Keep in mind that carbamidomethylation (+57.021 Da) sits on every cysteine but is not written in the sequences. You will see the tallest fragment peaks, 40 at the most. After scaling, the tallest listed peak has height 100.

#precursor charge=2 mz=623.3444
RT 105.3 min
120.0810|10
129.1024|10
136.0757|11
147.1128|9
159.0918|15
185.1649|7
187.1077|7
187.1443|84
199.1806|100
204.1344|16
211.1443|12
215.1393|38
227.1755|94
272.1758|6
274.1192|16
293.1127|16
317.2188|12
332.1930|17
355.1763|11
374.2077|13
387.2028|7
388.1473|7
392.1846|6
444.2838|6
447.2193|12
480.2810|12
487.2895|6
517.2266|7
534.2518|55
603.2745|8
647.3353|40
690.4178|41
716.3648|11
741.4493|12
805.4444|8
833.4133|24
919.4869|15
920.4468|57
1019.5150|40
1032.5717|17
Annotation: y1 +K = 147.11; y3 +NA = 332.19; y4 +D = 447.22; y5 +S = 534.25; y6 +I = 647.34; y7 +W = 833.41; y8 +S = 920.45; y9 +V = 1019.52; b2 +LL = 227.18; y1-H2O = 129.10; y5-NH3 = 517.23; a2 = 199.18; int. VS = 187.11; int. SW = 274.12; int. SWI = 387.20; int. SDNA = 388.15; immonium W = 159.09
Potential peptides:
1. LLVSWISDNAK, probability 0.99
Modifications: none | Precursor mass error: -1.8 ppm | Share of listed intensity explained: 58% | Backbone bonds with an ion: 8 of 10 | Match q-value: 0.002 | Protein: ADF-H domain-containing protein (DPMN_093834, A0A9D4R1D6) | Residues: 79-89 | Precursor neutral mass: 1244.674 Da | Cleavage: one end was not made by the enzyme

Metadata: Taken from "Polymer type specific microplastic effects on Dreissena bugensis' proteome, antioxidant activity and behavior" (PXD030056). Source organism: Dreissena rostriformis bugensis. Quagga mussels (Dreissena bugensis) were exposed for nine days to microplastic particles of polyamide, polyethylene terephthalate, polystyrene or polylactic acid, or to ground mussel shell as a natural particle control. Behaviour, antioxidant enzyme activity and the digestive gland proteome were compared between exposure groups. Sample conditions: material: digestive gland. Digestion: trypsin. Acquisition was done on Q Exactive HF-X.